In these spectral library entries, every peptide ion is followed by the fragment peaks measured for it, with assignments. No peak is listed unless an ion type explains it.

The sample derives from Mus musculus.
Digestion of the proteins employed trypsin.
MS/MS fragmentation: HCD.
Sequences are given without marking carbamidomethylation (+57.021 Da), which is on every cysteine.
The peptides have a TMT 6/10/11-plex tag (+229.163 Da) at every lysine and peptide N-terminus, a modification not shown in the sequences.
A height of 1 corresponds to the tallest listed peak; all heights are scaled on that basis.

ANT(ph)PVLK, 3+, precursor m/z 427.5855
230.171  0.33 [intact tag]
273.213  0.15 [a1]
301.208  0.23 [b1]
376.277  0.68 [y1]
415.252  0.60 [b2]
489.361  1.00 [y2]
498.289  0.96 [b3-H3PO4]
588.430  0.13 [y3]
595.341  0.06 [b4-H3PO4]
Match probability: 99%